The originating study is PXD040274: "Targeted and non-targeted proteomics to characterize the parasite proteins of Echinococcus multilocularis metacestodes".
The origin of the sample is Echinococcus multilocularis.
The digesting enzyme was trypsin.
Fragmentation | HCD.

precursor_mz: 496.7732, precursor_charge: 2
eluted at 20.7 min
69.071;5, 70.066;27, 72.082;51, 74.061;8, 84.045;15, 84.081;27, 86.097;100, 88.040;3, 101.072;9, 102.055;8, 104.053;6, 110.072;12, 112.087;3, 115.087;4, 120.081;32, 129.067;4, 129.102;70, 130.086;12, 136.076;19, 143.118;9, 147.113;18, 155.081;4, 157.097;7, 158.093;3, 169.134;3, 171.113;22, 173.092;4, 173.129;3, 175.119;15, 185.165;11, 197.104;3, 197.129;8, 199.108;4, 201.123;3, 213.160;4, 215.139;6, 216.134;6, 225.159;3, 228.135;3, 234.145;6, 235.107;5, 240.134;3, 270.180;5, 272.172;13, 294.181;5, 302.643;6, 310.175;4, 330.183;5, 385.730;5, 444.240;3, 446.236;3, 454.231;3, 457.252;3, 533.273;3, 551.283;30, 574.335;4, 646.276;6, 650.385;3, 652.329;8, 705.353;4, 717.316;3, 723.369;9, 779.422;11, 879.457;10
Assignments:
y(1): 147.11
y(2): 310.18
y(4): 454.23
y(5): 551.28
y(6): 652.33
y(7): 723.37
y(9): 879.46
b(2): 171.11
b(3): 270.18
y(1)-H2O: 129.10
y(1)-NH3: 130.09
y(5)-H2O: 533.27
y(7)-H2O: 705.35
a(2): 143.12
int(PG): 155.08
int(GV): 157.10
int(AT): 173.09
int(TP): 199.11
int(GVA): 228.14
Imm-P: 70.07
Imm-V: 72.08
Imm-T: 74.06
Imm-K-NH3: 84.08
Imm-L/I: 86.10
Imm-Y: 136.08
Best candidate: IGVATPGSYK (99%)
Molecular formula: C45H73N11O14
Precursor mass error: -2.0 ppm
Cleavages seen: 8 of 9
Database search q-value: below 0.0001
Order taken from the database: G7-S8